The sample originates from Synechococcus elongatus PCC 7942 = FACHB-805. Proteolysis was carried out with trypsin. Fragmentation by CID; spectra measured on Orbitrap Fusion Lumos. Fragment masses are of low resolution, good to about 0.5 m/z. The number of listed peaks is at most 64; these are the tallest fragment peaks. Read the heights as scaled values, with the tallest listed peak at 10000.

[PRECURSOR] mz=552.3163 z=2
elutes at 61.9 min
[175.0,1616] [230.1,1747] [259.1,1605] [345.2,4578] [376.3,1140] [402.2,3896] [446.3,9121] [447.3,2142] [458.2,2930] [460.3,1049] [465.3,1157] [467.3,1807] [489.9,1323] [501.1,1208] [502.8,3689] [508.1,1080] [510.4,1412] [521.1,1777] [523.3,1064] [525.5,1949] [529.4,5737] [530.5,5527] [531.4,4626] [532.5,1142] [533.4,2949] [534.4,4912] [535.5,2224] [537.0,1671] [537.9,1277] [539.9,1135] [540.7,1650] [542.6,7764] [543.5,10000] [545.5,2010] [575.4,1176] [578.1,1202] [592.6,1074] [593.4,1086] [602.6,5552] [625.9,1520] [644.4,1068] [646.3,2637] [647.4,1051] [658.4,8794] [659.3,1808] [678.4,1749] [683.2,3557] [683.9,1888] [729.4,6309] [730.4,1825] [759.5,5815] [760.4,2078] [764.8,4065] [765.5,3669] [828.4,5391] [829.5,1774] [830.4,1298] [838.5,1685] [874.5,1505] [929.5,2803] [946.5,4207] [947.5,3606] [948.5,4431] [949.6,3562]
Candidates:
  (tmt)-DLAEAVTR - 99%
PTMs: a TMT 6/10/11-plex tag on the N-terminus
Molecular formula: C44[13C]4H83N12[15N]O16
Matched intensity: 42%
Protein: Agmatine deiminase (Synpcc7942_2402, Q31KI7)
Protein positions: 73-80
Organism: Synechococcus elongatus
Identified fragments: 175.0 (y1); 259.1 (y2-NH3); 345.2 (b1); 446.3 (y4); 447.3 (y4 13C); 458.2 (b2); 529.4 (b3); 543.5 (prec-H2O^2); 575.4 (y5); 646.3 (y6); 647.4 (y6 13C); 658.4 (b4); 659.3 (b4 13C); 729.4 (b5); 730.4 (b5 13C); 759.5 (y7); 760.4 (y7 13C); 828.4 (b6); 829.5 (b6 13C); 929.5 (b7)